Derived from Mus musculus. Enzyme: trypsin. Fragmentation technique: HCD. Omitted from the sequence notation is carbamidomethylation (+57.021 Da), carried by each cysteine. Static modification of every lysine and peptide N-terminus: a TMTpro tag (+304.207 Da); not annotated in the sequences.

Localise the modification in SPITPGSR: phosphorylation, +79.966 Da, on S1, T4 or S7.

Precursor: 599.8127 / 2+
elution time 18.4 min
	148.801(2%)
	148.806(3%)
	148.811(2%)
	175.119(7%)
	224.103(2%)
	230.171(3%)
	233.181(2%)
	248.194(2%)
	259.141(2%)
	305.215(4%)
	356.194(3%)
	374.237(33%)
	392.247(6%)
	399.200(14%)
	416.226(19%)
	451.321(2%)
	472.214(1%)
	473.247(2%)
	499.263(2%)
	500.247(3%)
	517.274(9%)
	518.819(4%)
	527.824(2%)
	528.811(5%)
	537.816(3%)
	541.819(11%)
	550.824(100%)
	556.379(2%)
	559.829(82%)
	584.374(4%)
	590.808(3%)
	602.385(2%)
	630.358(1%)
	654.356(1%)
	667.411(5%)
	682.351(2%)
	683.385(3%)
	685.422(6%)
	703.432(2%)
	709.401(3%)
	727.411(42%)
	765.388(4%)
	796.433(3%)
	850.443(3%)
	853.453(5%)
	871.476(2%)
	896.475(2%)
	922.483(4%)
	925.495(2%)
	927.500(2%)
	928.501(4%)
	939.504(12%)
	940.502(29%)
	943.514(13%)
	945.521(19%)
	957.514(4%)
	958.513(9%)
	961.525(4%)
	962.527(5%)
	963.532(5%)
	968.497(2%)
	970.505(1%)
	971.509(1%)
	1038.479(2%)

Site assignment: S1 (S(ph)PITPGSR). A modification at S1 accounts for y5 at 517.274, b3 at 682.351 and y7 at 727.411, whereas one at T4 does not. Localization to S1 is in line with y4 at 416.226, y5 at 517.274 and y7 at 727.411; localization to S7 is not.

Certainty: 99%
Matched peaks: y1 = 175.119, y5++ = 259.141, tag ion = 305.215, y4-NH3 = 399.200, y4 = 416.226, b1 = 472.214, y5-H2O = 499.263, y5-NH3 = 500.247, y5 = 517.274, p-H3PO4++ = 550.824, b3-H3PO4 = 584.374, p-H2O++ = 590.808, y6 = 630.358, a3 = 654.356, b3 = 682.351, b4-H3PO4 = 685.422, y7-H2O = 709.401, y7 = 727.411, b4-H2O = 765.388